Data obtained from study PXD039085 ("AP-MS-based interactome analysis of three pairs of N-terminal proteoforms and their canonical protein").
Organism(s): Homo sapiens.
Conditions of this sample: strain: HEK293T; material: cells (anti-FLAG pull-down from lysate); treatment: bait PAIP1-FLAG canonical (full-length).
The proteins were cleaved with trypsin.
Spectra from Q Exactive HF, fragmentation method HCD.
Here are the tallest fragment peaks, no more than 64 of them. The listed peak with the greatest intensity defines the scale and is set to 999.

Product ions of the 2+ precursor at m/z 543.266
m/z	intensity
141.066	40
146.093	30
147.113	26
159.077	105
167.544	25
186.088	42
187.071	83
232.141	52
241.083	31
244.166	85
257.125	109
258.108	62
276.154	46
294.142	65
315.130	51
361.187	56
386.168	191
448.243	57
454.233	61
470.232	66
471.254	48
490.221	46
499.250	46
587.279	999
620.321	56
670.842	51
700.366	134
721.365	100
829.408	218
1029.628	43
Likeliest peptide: AGQEIPEEGR
Confidence: 0.99
Modified residues: none
Calculated mass: 1084.5149 Da
Backbone bonds with an ion: 6 of 9
Neutral mass: 1084.517 Da
Peptide ends: one end was not made by the enzyme
Explained peaks:
mz,ion
232.141,y2
361.187,y3
490.221,y4
587.279,y5
294.142,y5^2
700.366,y6
829.408,y7
257.125,b3
386.168,b4
499.250,b5
470.232,y8-H2O^2
471.254,a5
159.077,EG-CO internal
186.088,GQ internal
187.071,EG internal
258.108,QE internal
315.130,GQE internal